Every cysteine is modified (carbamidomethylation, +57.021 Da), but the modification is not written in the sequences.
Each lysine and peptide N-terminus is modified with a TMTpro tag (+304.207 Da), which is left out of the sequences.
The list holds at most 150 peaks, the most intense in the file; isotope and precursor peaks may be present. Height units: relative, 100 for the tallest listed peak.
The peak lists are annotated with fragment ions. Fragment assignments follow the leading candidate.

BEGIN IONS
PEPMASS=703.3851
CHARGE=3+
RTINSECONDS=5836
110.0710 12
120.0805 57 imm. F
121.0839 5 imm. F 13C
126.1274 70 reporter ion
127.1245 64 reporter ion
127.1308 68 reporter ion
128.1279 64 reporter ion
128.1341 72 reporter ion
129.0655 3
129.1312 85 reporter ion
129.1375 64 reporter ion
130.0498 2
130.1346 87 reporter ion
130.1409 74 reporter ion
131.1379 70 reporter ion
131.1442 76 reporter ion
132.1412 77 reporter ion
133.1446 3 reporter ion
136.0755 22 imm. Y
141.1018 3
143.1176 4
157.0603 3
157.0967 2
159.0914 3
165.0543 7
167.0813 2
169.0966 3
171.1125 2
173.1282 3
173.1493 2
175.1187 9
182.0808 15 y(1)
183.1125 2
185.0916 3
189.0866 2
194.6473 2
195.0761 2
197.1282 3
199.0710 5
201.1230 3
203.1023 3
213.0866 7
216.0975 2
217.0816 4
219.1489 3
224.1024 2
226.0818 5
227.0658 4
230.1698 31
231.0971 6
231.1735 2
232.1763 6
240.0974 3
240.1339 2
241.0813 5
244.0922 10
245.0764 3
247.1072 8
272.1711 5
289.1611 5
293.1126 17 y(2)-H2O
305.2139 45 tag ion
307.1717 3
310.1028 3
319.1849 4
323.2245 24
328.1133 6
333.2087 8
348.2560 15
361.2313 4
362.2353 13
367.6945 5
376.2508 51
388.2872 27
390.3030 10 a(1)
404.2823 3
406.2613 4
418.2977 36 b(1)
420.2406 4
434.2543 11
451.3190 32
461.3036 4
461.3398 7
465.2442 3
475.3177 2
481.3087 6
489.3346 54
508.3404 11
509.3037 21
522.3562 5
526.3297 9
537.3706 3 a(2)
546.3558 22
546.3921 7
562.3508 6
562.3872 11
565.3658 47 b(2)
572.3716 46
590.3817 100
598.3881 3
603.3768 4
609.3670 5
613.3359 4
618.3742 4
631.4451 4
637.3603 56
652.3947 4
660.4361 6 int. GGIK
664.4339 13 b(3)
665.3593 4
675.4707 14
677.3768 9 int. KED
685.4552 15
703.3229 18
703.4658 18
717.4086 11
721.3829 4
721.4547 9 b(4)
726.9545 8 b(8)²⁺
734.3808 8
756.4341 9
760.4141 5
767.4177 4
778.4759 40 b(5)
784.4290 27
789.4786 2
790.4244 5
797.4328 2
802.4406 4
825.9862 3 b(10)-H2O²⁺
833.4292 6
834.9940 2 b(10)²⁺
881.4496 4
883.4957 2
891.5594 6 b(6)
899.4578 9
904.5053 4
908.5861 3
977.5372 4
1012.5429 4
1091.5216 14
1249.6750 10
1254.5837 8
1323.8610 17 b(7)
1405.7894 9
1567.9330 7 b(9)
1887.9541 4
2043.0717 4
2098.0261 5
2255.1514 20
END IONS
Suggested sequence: IFVGGIKEDTEEY - 99%
Intensity explained: 54%; Backbone bonds with an ion: 11 of 12; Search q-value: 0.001; Specificity: one end was not made by the enzyme

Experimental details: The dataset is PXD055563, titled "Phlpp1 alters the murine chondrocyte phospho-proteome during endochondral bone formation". Sample source (organism): Mus musculus. Sample details: material: chondrocytes; extract: total protein (unenriched); fraction: 09. The protease used was trypsin. Spectrometer: Orbitrap Fusion Lumos.